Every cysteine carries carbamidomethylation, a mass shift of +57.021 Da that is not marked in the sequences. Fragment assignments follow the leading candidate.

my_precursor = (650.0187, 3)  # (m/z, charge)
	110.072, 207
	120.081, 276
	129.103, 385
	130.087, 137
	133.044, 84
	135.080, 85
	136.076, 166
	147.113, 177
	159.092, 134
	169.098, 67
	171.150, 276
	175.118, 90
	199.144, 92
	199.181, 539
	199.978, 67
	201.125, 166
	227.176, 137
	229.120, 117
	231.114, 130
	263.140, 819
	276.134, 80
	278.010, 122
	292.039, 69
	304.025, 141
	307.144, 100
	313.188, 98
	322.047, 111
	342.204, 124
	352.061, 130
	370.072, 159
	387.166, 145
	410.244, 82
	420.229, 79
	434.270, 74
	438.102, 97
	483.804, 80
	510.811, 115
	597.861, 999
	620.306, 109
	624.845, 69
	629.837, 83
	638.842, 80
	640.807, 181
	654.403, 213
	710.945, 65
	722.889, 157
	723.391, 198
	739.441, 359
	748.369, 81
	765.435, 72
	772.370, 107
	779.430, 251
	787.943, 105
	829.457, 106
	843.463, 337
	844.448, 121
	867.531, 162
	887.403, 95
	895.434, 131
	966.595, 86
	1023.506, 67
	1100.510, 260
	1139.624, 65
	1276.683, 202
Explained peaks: [(263.140, "y2"), (1139.624, "b11"), (1276.683, "b12"), (638.842, "b12++"), (722.889, "b14++"), (779.430, "b15++"), (843.463, "b16++"), (629.837, "b12-H2O++"), (313.188, "internal ALQ"), (410.244, "internal PALQ"), (110.072, "Imm-H"), (120.081, "Imm-F"), (723.391, "b14++ isotope")]
Possible identities:
- STNRPGQIVVSHPALQPF | low
Measured neutral mass: 1947.034 Da

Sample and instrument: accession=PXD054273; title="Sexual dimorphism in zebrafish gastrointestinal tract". This sample is of Danio rerio origin. The digest was prepared with trypsin. Acquisition details: instrument Q Exactive HF, fragmentation HCD.